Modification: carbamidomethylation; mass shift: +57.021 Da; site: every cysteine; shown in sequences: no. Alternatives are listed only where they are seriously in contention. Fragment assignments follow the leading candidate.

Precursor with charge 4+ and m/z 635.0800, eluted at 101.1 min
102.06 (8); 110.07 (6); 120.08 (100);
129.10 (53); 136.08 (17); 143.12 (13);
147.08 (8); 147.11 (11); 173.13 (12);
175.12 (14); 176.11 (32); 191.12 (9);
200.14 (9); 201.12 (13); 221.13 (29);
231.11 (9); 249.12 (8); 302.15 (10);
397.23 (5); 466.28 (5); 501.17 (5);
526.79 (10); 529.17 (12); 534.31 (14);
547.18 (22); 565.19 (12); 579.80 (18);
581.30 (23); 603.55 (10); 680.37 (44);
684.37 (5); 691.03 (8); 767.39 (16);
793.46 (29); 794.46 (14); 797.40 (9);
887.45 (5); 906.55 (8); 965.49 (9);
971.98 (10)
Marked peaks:
120.08,Imm-F
129.10,y1-18
680.37,y5
221.13,a2
793.46,y6
581.30,y4
136.08,Imm-Y
147.11,y1
971.98,y16(2+)
302.15,b3-18
797.40,y20(3+)
231.11,b2-18
249.12,b2
147.08,y2-17(2+)
102.06,Imm-E
691.03,y17(3+)
906.55,y7
466.28,y3
397.23,y6(2+)
Best hit: FTAFKEEYEGKETALLVDRYK - 99%
Modifications: none; Formula: C117H177N27O36; Calculated monoisotopic mass: 2536.2850 Da; Precursor mass error: +2.3 ppm; Intensity explained: 60%

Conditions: Source organism: Homo sapiens. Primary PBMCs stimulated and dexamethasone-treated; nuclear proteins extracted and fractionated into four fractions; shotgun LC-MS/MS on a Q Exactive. The sample: material: peripheral blood mononuclear cells; treatment: inflammatory stimulation plus dexamethasone; extract: nuclear proteins; method: Q Exactive LC-MS/MS. Digestion enzyme: trypsin. Which fragmentation method? HCD.